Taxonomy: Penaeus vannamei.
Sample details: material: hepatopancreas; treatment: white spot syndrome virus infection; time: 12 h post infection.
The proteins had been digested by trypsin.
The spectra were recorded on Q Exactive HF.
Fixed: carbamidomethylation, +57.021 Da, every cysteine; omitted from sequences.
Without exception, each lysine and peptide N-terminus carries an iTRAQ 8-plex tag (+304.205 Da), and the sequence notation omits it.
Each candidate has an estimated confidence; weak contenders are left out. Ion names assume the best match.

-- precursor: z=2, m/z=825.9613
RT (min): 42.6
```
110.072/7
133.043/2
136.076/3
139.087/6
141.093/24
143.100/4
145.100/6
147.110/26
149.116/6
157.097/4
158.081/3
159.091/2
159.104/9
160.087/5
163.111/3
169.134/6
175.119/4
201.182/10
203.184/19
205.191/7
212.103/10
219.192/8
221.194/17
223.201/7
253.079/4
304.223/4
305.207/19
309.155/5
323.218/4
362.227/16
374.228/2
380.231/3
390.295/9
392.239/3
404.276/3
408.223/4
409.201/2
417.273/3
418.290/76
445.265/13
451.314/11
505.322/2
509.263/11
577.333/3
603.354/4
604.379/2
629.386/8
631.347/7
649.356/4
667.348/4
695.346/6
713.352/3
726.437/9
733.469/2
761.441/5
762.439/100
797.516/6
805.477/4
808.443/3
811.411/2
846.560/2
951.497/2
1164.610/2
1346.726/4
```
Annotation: no ion series assigned
Matches: unassigned
Neutral mass: 1649.908 Da